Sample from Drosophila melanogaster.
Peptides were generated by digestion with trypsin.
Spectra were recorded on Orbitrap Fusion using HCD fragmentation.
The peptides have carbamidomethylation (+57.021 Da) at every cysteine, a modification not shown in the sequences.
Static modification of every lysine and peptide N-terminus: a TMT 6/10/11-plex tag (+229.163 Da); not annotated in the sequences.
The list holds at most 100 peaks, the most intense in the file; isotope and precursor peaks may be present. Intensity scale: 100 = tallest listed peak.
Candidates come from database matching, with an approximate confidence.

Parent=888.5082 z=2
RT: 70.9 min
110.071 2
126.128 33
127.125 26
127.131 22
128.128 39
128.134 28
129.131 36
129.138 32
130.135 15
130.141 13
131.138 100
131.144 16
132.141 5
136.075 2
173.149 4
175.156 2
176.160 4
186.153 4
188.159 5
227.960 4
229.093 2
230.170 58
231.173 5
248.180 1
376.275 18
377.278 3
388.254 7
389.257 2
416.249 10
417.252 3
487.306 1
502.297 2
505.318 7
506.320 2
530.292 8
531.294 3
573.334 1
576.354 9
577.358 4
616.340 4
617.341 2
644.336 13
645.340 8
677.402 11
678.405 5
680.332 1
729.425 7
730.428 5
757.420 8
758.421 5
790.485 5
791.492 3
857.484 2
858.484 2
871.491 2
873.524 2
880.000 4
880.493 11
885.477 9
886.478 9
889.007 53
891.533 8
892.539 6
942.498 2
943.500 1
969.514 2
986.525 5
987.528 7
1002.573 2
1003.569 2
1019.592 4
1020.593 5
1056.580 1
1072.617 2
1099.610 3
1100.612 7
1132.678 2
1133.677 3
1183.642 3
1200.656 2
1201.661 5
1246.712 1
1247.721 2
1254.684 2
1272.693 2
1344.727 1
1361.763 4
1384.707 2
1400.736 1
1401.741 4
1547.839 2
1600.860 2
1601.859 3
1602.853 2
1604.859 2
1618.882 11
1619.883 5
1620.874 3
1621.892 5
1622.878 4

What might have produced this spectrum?
1. WNNLQTLTAEK (99%)

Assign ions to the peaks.
376.275,y1
505.318,y2
576.354,y3
677.402,y4
790.485,y5
891.533,y6
1019.592,y7
1132.678,y8
1246.712,y9
416.249,b1
530.292,b2
644.336,b3
757.420,b4
885.477,b5
986.525,b6
1099.610,b7
1200.656,b8
1400.736,b10
487.306,y2-H2O
873.524,y6-H2O
1002.573,y7-NH3
388.254,a1
502.297,a2
616.340,a3
729.425,a4
857.484,a5
880.000,prec-NH3++
229.093,NN internal
230.170,intact tag
126.128,reporter
127.125,reporter
127.131,reporter
128.128,reporter
128.134,reporter
129.131,reporter
129.138,reporter
130.135,reporter
130.141,reporter
131.138,reporter
131.144,reporter
132.141,reporter iso1
231.173,intact tag iso1
377.278,y1 iso1
389.257,a1 iso1
417.252,b1 iso1
506.320,y2 iso1
531.294,b2 iso1
577.358,y3 iso1
617.341,a3 iso1
645.340,b3 iso1
678.405,y4 iso1
730.428,a4 iso1
758.421,b4 iso1
791.492,y5 iso1
858.484,a5 iso1
886.478,b5 iso1
892.539,y6 iso1
1003.569,y7-NH3 iso1

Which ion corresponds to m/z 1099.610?
m/z 1099.610 is labelled b7, which refers to the first 7 residues (WNNLQTL), charge 1+.

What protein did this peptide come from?
Spectrin alpha chain (alpha-Spec, P13395), residues 1163 to 1173.

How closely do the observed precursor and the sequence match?
m/z (calc) = 888.5064; error = +2.0 ppm.

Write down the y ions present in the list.
y1, y2, y3, y4, y5, y6, y7, y8 and y9.